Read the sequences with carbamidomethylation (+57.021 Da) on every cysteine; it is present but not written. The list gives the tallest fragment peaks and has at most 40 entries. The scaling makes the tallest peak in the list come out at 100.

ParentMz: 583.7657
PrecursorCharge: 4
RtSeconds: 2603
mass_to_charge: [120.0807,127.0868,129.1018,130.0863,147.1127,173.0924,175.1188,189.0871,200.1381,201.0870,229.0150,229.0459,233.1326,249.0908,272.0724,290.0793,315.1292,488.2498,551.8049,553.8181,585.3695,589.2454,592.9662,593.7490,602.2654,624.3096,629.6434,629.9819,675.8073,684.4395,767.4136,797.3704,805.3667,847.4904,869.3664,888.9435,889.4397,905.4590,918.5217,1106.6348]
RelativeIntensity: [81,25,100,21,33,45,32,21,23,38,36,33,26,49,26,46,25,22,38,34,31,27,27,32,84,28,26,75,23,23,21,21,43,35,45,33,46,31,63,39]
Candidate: KSEEDGKEYHFISTEEM(ox)TR, 0.90
Formula: C98H150N26O38S | Monoisotopic mass: 2331.0325 Da | Precursor mass error: +0.5 ppm | Matched intensity: 29% | Bonds covered: 6 of 18 | Protein's organism: Homo sapiens | Precursor neutral mass: 2331.034 Da | Residues the ladder does not order: K1-E3, E4-D5, G6-H10, S13-T18
Peak annotations: 602.2654 is b10++, 120.0807 is Imm-F, 173.0924 is b3++, 869.3664 is y7+, 805.3667 is y7-CH4SO+, 175.1188 is y1+, 593.7490 is b10-NH3++, 589.2454 is b5+, 675.8073 is b11++, 488.2498 is y4-CH4SO+
Another precursor seems to contribute: AENIQSGTCQHPTSHVSLLPR, 4+, precursor 583.79. Ions: 201.0870 is b2+, 315.1292 is b3+, 585.3695 is y5+, 684.4395 is y6+, 1106.6348 is y10+

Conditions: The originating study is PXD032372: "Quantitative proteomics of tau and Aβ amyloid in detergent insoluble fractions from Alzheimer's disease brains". The biological source of the sample is Homo sapiens. Sample details: material: frontal cortex; clinical group: Alzheimer's disease. Digest: trypsin. Tandem mass spectra were obtained on Orbitrap Eclipse by means of HCD fragmentation.